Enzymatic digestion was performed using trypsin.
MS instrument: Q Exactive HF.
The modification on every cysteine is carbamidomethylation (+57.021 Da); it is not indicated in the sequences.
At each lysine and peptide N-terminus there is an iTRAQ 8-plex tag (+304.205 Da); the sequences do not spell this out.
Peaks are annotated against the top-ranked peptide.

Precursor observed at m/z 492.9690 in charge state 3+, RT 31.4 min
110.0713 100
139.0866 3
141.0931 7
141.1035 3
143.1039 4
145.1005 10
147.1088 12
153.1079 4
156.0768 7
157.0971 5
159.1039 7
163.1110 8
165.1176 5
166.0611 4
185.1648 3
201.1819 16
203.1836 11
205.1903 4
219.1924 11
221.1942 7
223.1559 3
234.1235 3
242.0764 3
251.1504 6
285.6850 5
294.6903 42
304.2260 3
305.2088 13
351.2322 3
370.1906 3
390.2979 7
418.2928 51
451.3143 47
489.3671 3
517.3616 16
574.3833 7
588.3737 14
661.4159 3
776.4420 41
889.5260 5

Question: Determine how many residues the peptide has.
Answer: 8 residues long.

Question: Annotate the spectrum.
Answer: 451.3143 (y1 +K) | 588.3737 (y2 +H) | 294.6903 (y2++) | 351.2322 (y3++ +L) | 418.2928 (b1 +L) | 517.3616 (b2 +V) | 574.3833 (b3 +G) | 661.4159 (b4 +S) | 776.4420 (b5 +D) | 889.5260 (b6 +L) | 390.2979 (a1) | 489.3671 (a2) | 157.0971 (int(VG)) | 223.1559 (int(LH-CO)) | 251.1504 (int(LH)) | 110.0713 (immonium H) | 305.2088 (intact tag)

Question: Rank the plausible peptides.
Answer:
  LVGSDLHK (confidence 99%)

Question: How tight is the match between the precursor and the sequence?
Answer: We calculate m/z 492.9713, so the error is -4.7 ppm.